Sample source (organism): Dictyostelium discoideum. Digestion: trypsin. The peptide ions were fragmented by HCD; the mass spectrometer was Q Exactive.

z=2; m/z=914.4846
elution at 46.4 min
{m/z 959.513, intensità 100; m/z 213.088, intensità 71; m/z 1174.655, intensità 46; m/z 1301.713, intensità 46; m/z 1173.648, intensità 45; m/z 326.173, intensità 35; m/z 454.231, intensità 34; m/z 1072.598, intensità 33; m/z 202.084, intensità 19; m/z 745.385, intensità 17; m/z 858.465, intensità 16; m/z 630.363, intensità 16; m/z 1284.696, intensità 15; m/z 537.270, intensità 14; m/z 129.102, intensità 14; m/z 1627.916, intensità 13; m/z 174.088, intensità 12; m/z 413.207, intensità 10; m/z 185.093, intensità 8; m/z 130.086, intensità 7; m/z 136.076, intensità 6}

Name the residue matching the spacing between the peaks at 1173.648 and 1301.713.
The residue mass of glutamine (Q) is 128.059, which matches the gap of 128.065.

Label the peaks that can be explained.
630.363 y5
745.385 y6 +D
858.465 y7 +L
959.513 y8 +T
1072.598 y9 +I
1173.648 y10 +T
1301.713 y11 +Q
202.084 b2 +NS
129.102 y1-H2O
130.086 y1-NH3
1284.696 y11-NH3
174.088 a2
185.093 internal SP
213.088 internal PD
326.173 internal PDI
413.207 internal SPDI
454.231 internal PDIQ
1174.655 y10 isotope

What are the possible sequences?
* NSPDIQTITLDNQQIK (confidence 0.99)